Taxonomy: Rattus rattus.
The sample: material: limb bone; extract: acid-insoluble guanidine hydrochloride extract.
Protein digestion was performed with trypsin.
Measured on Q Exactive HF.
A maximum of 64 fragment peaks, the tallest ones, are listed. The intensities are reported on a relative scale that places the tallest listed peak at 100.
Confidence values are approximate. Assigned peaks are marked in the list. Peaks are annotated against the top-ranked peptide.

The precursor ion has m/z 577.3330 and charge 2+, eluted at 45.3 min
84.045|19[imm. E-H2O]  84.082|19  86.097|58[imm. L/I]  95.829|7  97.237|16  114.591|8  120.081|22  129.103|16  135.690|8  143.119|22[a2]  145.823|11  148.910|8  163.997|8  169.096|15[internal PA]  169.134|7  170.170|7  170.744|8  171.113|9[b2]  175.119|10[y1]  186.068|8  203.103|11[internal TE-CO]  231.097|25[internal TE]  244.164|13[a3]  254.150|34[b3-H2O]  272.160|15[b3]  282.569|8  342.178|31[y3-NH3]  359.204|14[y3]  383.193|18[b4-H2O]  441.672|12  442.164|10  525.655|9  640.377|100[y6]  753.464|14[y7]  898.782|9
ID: GLTEIPAIPSR
Reliability: confident, 99%
Formula: C51H88N14O16
Explained intensity: 67%
Backbone bonds with an ion: 6 of 10
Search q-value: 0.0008
Source protein: Keratocan (Kera, A6IG68)
Protein positions: 63-73